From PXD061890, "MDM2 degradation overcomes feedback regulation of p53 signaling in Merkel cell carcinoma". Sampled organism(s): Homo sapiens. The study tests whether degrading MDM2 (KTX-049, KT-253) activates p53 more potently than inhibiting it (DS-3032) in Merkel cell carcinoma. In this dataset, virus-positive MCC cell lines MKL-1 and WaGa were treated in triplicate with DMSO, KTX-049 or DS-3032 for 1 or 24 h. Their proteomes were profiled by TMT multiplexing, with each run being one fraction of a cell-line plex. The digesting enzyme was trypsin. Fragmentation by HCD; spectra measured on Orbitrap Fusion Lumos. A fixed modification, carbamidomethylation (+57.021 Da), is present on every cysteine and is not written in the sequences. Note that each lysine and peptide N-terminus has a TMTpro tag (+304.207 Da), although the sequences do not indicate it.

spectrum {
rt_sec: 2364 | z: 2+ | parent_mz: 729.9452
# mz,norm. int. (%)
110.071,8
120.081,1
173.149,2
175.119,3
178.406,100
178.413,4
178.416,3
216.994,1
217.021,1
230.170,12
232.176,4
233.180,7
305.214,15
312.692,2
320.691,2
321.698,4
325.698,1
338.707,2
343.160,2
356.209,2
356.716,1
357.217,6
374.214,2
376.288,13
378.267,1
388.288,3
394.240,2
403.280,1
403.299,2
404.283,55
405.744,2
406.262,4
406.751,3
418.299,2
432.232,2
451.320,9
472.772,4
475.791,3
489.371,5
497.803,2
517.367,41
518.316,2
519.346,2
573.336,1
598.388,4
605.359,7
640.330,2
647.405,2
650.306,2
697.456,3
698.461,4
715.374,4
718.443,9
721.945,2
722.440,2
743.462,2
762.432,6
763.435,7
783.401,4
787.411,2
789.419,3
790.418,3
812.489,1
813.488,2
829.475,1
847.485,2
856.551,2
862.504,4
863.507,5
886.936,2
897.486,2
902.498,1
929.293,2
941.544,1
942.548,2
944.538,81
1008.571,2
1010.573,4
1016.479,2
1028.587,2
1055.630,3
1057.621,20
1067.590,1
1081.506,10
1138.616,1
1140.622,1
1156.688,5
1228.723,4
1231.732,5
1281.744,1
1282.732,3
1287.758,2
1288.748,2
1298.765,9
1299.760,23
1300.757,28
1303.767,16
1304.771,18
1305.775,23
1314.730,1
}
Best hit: TIQDVFK
Reliability: 90%
Chemical formula: C55[13C]14H113N11[15N]4O18; Theoretical neutral mass: 1457.8739 Da; Backbone bonds with an ion: 6 of 6; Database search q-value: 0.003
Matched peaks:
120.081	Imm-F
305.214	cleaved tag
378.267	a1
406.262	b1
451.320	y1
518.316	y6-H2O^2
519.346	b2
598.388	y2
647.405	b3
697.456	y3
762.432	b4
812.489	y4
1008.571	b6